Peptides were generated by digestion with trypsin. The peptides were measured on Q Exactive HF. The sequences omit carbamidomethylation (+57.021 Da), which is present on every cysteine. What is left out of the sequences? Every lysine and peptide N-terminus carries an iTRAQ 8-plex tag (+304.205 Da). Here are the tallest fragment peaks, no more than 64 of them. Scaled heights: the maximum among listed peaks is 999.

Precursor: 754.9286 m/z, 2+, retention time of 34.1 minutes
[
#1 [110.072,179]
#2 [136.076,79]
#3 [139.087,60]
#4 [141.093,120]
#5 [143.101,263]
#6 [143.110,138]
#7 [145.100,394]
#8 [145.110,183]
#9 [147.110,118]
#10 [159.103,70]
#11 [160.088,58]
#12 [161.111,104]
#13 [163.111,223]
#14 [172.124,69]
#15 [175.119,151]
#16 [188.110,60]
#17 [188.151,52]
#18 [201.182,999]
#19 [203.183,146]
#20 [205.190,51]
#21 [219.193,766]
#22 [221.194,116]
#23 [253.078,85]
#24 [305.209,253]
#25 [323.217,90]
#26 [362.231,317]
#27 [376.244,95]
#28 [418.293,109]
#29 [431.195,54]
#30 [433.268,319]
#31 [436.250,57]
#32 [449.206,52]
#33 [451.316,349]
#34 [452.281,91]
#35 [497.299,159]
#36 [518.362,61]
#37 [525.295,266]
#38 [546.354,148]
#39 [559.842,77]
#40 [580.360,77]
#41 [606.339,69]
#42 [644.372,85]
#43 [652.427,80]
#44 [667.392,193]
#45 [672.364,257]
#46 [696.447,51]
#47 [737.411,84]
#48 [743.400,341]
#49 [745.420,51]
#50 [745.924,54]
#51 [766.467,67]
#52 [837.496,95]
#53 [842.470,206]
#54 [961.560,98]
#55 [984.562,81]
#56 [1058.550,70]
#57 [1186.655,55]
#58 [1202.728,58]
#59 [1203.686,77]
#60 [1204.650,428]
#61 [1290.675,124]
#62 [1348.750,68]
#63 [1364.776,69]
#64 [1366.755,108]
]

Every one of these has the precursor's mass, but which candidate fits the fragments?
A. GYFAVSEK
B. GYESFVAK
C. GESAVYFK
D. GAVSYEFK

A
b and y ion matches: 12 for A, 5 for B, 3 for C and 4 for D.

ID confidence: 0.99
Peak labels:
136.076 → imm. Y
362.231 → b1
451.316 → y1
497.299 → a2
525.295 → b2
580.360 → y2
644.372 → a3
667.392 → y3
672.364 → b3
743.400 → b4
745.924 → prec-H2O^2+
766.467 → y4
837.496 → y5
842.470 → b5
984.562 → y6
1058.550 → b7